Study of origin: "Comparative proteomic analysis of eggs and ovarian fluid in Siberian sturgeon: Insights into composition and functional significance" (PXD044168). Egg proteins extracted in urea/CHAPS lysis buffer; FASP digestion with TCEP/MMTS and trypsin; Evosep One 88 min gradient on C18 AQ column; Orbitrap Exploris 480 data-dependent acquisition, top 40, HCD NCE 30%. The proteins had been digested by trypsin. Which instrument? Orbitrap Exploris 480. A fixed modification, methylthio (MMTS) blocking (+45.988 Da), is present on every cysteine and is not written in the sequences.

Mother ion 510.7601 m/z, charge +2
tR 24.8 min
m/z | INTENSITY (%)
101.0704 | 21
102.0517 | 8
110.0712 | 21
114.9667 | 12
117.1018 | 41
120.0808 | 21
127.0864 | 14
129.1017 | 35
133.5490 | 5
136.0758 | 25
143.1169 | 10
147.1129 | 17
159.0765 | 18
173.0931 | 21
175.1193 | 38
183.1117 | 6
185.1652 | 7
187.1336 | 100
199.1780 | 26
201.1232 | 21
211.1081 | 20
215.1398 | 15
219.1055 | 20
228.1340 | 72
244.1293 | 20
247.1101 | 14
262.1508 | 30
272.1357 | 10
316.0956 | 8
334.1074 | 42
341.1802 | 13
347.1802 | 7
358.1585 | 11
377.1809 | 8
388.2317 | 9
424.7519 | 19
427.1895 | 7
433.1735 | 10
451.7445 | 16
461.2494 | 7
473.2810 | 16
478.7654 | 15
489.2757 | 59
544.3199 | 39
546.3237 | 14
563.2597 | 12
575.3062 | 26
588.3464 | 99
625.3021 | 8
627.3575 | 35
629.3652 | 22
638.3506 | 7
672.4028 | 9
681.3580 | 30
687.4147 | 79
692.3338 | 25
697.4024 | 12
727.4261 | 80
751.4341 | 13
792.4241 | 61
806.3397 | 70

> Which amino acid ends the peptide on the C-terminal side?
Arginine, symbol R.

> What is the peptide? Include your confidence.
DAM[+15.9949]VVTVNR - near certain

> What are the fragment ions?
588.3464 y5 | 687.4147 y6 | 489.2757 y4 | 334.1074 b3 | 175.1193 y1 | 159.0765 a2 | 478.7654 precursor-64^2+ | 272.1357 y2-17 | 433.1735 b4 | 388.2317 y3 | 316.0956 b3-18